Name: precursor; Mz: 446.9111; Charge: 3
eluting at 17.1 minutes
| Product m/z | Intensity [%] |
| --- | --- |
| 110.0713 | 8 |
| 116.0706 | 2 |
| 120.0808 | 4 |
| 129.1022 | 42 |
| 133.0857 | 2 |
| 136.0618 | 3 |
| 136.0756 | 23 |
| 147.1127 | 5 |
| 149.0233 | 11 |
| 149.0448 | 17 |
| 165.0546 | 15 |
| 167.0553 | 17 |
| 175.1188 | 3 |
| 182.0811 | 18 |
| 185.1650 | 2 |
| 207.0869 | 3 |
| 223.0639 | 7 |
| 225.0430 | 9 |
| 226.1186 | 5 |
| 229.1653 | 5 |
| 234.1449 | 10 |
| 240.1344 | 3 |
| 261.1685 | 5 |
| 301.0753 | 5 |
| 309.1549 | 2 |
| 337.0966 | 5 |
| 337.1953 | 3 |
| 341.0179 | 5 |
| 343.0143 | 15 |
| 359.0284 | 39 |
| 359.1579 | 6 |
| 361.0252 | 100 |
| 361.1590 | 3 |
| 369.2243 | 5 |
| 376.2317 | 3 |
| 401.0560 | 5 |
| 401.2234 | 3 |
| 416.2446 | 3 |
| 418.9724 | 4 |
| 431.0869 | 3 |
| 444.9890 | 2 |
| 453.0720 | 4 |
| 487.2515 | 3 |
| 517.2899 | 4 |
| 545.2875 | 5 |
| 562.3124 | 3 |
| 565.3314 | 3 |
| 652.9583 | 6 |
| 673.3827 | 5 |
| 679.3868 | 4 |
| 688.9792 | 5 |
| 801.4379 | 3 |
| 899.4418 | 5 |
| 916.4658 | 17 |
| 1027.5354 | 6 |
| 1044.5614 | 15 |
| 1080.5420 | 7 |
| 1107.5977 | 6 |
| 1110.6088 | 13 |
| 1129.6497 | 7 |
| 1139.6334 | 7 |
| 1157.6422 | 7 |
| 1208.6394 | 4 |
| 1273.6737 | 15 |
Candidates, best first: {"RMKEKQDKIY": 0.99}
Chemical formula: C58H99N17O17S
Calculated mass: 1337.7126 Da
Mass error: -0.8 ppm
Explained intensity: 22%
Bond coverage: 7 of 9
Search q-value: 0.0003
Order not fixed by the main ion series: R1-K3
What each peak is: 136.0756 (imm Y); 182.0811 (y1); 337.1953 (b5^2); 401.2234 (b6^2); 416.2446 (b3); 517.2899 (y8-H2O^2); 545.2875 (b4); 673.3827 (b5); 801.4379 (b6); 899.4418 (b7-NH3); 916.4658 (b7); 1027.5354 (b8-NH3); 1044.5614 (b8); 1129.6497 (a9); 1139.6334 (b9-H2O); 1157.6422 (b9)

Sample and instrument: Sample: Homo sapiens. Sample details: material: lung tumor tissue; clinical group: non-small cell lung carcinoma; extract: MHC class I immunoprecipitation (W6/32), eluted peptides. Which protease was used? None; the peptides were measured undigested. Measurements were performed with orbitrap as the instrument.